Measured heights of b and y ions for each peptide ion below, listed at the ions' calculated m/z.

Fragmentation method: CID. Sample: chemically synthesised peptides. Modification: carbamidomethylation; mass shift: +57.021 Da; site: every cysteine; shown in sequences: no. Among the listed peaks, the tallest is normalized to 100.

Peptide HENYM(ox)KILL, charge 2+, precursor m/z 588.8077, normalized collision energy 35
245.186 [9%] = y2
267.109 [8%] = b2
317.204 [1%] = y5 2+
346.129 [1%] = b5 2+
358.270 [1%] = y3
381.152 [2%] = b3
410.176 [3%] = b6 2+
466.718 [58%] = b7 2+
486.365 [2%] = y4
520.278 [1%] = y8 2+
523.260 [100%] = b8 2+
544.215 [7%] = b4
633.400 [1%] = y5
691.250 [16%] = b5
796.464 [3%] = y6
819.345 [17%] = b6
910.507 [10%] = y7
932.429 [9%] = b7
1039.549 [4%] = y8
1045.514 [1%] = b8

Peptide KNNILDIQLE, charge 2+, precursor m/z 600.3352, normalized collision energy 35
243.145 [4%] = b2
261.145 [37%] = y2
349.695 [1%] = b6 2+
357.188 [15%] = b3
389.203 [30%] = y3
406.237 [3%] = b7 2+
470.267 [79%] = b8 2+
470.272 [79%] = b4
502.287 [17%] = y4
526.809 [82%] = b9 2+
583.356 [78%] = b5
617.314 [19%] = y5
698.383 [34%] = b6
730.398 [36%] = y6
811.467 [80%] = b7
843.482 [3%] = y7
939.526 [100%] = b8
957.525 [2%] = y8
1052.610 [28%] = b9
1071.568 [1%] = y9

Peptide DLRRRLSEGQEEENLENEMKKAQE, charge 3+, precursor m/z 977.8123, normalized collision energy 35
276.119 [1%] = y2
302.177 [10%] = y5 2+
347.156 [4%] = y3
385.219 [3%] = b3
432.218 [4%] = y7 2+
449.272 [4%] = b7 2+
475.251 [27%] = y4
489.240 [1%] = y8 2+
513.794 [29%] = b8 2+
541.320 [7%] = b4
542.305 [4%] = b9 2+
553.761 [1%] = y9 2+
603.346 [18%] = y5
606.334 [14%] = b10 2+
610.303 [4%] = y10 2+
667.324 [1%] = y11 2+
670.855 [45%] = b11 2+
697.422 [5%] = b5
734.387 [38%] = y6
735.376 [36%] = b12 2+
796.367 [4%] = y13 2+
799.898 [38%] = b13 2+
810.506 [2%] = b6
856.919 [100%] = b14 2+
863.429 [32%] = y7
897.538 [13%] = b7
913.461 [34%] = b15 2+
953.428 [13%] = y16 2+
1017.950 [8%] = y17 2+
1026.580 [32%] = b8
1035.004 [40%] = b17 2+
1061.466 [6%] = y18 2+
1083.602 [10%] = b9
1099.525 [46%] = b18 2+
1106.515 [8%] = y9
1118.008 [21%] = y19 2+
1165.046 [24%] = b19 2+
1196.058 [7%] = y20 2+
1211.660 [27%] = b10
1229.093 [62%] = b20 2+
1274.109 [19%] = y21 2+
1293.141 [32%] = b21 2+
1328.659 [17%] = b22 2+
1333.642 [27%] = y11
1340.703 [1%] = b11
1392.688 [2%] = b23 2+
1408.701 [4%] = y23 2+
1462.684 [15%] = y12
1469.745 [2%] = b12
1591.727 [11%] = y13
1598.788 [1%] = b13
1720.769 [2%] = y14
1905.849 [13%] = y16

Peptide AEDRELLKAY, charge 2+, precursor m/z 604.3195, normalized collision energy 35
182.081 [5%] = y1
201.087 [3%] = b2
253.118 [6%] = y2
301.132 [1%] = b5 2+
304.194 [1%] = y5 2+
316.114 [1%] = b3
381.213 [9%] = y3
414.217 [2%] = b7 2+
446.766 [10%] = y7 2+
472.215 [2%] = b4
478.264 [9%] = b8 2+
494.297 [4%] = y4
504.280 [23%] = y8 2+
513.783 [100%] = b9 2+
714.342 [11%] = b6
736.424 [1%] = y6
827.426 [67%] = b7
892.525 [1%] = y7
955.521 [21%] = b8
1007.552 [2%] = y8
1026.558 [11%] = b9
1136.595 [1%] = y9

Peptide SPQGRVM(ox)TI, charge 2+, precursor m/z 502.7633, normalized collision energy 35
185.092 [13%] = b2
233.150 [41%] = y2
263.640 [1%] = b5 2+
313.151 [7%] = b3
313.174 [7%] = b6 2+
318.181 [1%] = y5 2+
346.692 [1%] = y6 2+
370.172 [15%] = b4
380.185 [17%] = y3
386.692 [22%] = b7 2+
410.721 [100%] = y7 2+
437.216 [88%] = b8 2+
459.247 [98%] = y8 2+
526.273 [25%] = b5
625.342 [33%] = b6
635.354 [6%] = y5
692.376 [100%] = y6
772.377 [74%] = b7
820.435 [48%] = y7
873.425 [7%] = b8
917.487 [1%] = y8

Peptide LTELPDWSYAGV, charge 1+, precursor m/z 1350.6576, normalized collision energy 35
409.208 [1%] = y4
457.266 [1%] = b4
496.240 [1%] = y5
554.318 [1%] = b5
669.345 [2%] = b6
682.320 [9%] = y6
797.346 [1%] = y7
855.425 [21%] = b7
894.399 [100%] = y8
942.457 [18%] = b8
1007.483 [25%] = y9
1105.520 [30%] = b9
1136.526 [8%] = y10
1176.557 [57%] = b10
1233.579 [23%] = b11
1237.573 [1%] = y11

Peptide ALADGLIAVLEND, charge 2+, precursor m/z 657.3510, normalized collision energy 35
185.128 [1%] = b2
248.088 [13%] = y2
256.166 [4%] = b3
371.193 [1%] = b4
377.130 [12%] = y3
428.214 [2%] = b5
490.214 [84%] = y4
541.298 [17%] = b6
589.283 [28%] = y5
660.320 [1%] = y6
725.419 [28%] = b8
773.404 [8%] = y7
824.488 [100%] = b9
886.488 [2%] = y8
937.572 [25%] = b10
943.509 [1%] = y9
1058.536 [10%] = y10
1066.614 [15%] = b11
1129.573 [1%] = y11
1180.657 [1%] = b12